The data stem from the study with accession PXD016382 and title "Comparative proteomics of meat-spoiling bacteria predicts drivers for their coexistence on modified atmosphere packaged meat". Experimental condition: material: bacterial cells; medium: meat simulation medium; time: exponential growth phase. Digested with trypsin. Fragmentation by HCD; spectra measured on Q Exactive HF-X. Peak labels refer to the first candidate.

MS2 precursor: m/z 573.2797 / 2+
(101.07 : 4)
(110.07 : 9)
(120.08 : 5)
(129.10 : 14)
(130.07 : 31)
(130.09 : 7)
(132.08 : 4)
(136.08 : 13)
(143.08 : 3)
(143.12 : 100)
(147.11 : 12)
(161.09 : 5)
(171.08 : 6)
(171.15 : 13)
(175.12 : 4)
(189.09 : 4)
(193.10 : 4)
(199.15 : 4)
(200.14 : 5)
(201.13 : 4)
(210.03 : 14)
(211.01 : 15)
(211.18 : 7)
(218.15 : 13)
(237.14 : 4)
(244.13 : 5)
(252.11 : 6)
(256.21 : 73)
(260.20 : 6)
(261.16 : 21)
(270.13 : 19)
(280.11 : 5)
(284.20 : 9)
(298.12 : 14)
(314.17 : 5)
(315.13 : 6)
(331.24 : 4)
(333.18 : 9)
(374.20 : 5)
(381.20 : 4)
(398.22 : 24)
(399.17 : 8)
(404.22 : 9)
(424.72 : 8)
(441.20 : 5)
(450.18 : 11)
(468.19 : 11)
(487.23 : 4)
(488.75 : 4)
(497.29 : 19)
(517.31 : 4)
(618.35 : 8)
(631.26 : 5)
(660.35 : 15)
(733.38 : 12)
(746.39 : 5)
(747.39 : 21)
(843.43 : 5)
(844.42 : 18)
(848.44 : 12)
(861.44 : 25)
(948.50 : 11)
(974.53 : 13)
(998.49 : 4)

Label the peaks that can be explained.
y(1) +K 147.11, y(2) +N 261.16, y(3) +H 398.22, y(4) +V 497.29, y(5) +Y 660.35, y(6) +S 747.39, y(6)++ 374.20, y(7) +T 848.44, y(7)++ 424.72, b(2) +(-17.03)-QW 298.12, b(3) +T 399.17, y(1)-H2O 129.10, y(1)-NH3 130.09, y(2)-NH3 244.13, b(2)-H2O 280.11, b(4)-H2O 468.19, b(5)-H2O 631.26, a(2) 270.13, int. SYVH 487.23, immonium Q 101.07, immonium H 110.07, immonium Y 136.08

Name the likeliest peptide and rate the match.
(-17.03)-QWTSYVHNK
Certainty: near certain
Competing matches: n/a

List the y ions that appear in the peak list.
y1, y2, y3, y4, y5, y6 and y7.

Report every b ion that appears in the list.
b2 and b3.

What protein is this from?
Bifunctional glycosyltransferase family 2 protein/CDP-glycerol:glycerophosphate glycerophosphotransferase (KIJ07_03210, A0ABS7V2Z5, Leuconostoc gelidum), residues 154 to 162 (other genes whose proteins hold it: 1).